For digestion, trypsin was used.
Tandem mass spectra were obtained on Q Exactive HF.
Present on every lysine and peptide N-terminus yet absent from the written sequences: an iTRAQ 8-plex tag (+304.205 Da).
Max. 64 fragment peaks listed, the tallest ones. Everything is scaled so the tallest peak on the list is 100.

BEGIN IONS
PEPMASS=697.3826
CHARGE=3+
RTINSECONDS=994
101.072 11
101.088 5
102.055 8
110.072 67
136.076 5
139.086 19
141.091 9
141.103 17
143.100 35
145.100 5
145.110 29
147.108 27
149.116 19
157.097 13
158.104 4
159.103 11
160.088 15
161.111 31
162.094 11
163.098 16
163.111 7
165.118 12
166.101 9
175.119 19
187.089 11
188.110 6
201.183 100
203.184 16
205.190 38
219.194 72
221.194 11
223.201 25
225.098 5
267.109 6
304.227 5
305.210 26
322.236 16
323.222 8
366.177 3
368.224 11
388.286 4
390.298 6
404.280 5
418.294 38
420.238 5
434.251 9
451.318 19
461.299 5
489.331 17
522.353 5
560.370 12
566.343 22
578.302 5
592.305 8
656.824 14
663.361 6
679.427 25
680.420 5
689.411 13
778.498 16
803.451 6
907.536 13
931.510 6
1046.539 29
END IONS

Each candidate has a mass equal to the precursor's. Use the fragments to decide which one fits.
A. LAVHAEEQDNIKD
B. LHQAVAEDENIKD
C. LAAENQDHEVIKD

C; LAAENQDHEVIKD. Matched b and y ions per candidate: 4 for A, 3 for B and 13 for C.

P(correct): 0.99
Peaks accounted for: 101.072 (imm. Q), 102.055 (imm. E), 110.072 (imm. H), 305.210 (tag ion), 366.177 (internal HEV), 390.298 (a1), 418.294 (b1), 489.331 (b2), 560.370 (b3), 566.343 (y2), 592.305 (b8++), 656.824 (b9++), 679.427 (y3), 689.411 (b4), 778.498 (y4), 803.451 (b5), 907.536 (y5), 931.510 (b6), 1046.539 (b7)